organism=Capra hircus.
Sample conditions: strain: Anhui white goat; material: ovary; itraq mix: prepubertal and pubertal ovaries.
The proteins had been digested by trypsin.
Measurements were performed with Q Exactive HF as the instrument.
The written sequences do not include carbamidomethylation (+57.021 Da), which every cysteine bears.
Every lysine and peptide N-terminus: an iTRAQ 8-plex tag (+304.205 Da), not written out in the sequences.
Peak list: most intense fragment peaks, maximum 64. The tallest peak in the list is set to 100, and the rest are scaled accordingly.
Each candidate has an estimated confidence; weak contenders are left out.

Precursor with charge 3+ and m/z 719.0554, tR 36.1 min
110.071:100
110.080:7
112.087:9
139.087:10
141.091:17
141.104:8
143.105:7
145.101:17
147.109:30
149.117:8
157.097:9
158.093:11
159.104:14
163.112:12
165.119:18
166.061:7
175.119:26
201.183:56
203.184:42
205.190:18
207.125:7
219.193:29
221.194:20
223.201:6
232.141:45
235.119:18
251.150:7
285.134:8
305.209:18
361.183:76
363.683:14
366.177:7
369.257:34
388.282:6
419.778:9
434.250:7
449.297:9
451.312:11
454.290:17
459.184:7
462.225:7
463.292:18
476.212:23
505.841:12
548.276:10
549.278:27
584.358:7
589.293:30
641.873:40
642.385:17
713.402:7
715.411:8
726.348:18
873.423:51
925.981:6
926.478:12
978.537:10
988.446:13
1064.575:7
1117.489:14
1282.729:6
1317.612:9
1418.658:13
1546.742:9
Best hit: KTSLEDFHLDEGR (99%)
Modified residues: only the fixed ones
Molecular formula: C80[13C]14H151N25[15N]2O30
Calculated mass: 2154.1531 Da
Precursor error: -4.0 ppm
Intensity explained: 54%
Backbone bonds with an ion: 12 of 12
Assignments:
| m/z | ion |
|---|---|
| 175.119 | y1 |
| 232.141 | y2 |
| 361.183 | y3 |
| 476.212 | y4 |
| 589.293 | y5 |
| 726.348 | y6 |
| 363.683 | y6(2+) |
| 873.423 | y7 |
| 988.446 | y8 |
| 1117.489 | y9 |
| 1317.612 | y11 |
| 1418.658 | y12 |
| 369.257 | b1(2+) |
| 419.778 | b2(2+) |
| 463.292 | b3(2+) |
| 584.358 | b5(2+) |
| 1282.729 | b6 |
| 641.873 | b6(2+) |
| 715.411 | b7(2+) |
| 158.093 | y1-17 |
| 459.184 | y4-17 |
| 454.290 | b3-18(2+) |
| 251.150 | internal HL |
| 285.134 | internal FH |
| 366.177 | internal HLD |
| 110.071 | imm(H) |
| 112.087 | imm(R-17) |